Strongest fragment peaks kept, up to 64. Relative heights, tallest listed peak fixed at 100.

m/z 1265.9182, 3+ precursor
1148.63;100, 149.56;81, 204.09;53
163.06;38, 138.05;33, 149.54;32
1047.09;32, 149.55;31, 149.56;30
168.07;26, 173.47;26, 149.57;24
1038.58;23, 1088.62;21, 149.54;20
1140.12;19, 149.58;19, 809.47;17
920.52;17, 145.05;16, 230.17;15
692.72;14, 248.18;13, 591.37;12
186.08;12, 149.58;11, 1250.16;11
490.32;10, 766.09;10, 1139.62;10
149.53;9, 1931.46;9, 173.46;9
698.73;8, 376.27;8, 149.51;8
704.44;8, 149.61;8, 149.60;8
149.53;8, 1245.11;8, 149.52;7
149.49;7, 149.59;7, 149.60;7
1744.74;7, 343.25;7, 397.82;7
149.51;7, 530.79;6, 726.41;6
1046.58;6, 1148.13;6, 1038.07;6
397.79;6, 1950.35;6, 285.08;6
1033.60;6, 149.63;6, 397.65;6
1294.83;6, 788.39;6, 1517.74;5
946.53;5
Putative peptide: (tmt)-LFTFAHN(HexNAc2Hex8)LSEITNK(tmt)
Estimated probability: 0.90
Mods: a TMT 6/10/11-plex tag on the N-terminus, an N-glycan of composition HexNAc2Hex8 on N7 and a TMT 6/10/11-plex tag on K14
Theoretical neutral mass: 3794.7536 Da
Bonds covered: 9 of 13
Protein match: Uncharacterized protein (CTHT_0009840, G0S0F5)
Residues: 8-21
Measured neutral mass: 3794.733 Da
Order taken from the database: F4-A5, S9-E10, I11-N13
Peak assignments:
Y1++: 1148.63
oxonium HexNAc: 204.09
oxonium HexNAc fragment: 138.05
Y0++: 1047.09
oxonium HexNAc-2H2O: 168.07
b5: 809.47
y6: 920.52
cleaved tag: 230.17
b3: 591.37
oxonium HexNAc-H2O: 186.08
Y2++: 1250.16
b2: 490.32
Y1+++: 766.09
y1: 376.27
y4: 704.44
b1: 343.25
b7++: 530.79
y7: 1033.60
b6: 946.53

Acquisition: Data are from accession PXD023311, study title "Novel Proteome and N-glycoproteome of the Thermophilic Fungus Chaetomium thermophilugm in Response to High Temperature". Species of origin: Thermochaetoides thermophila. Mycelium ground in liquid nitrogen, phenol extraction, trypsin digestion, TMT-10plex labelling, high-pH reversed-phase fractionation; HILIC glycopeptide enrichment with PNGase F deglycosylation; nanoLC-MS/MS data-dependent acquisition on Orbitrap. Recorded for this sample: strain: CGMCC 3.17990; material: mycelium; medium: CCM medium; time: 3 days growth; temperature: 30, 50 and 55 °C mixed in one TMT set; fraction: 4. Cleavage enzyme: trypsin. Measured on Q Exactive Plus (HCD).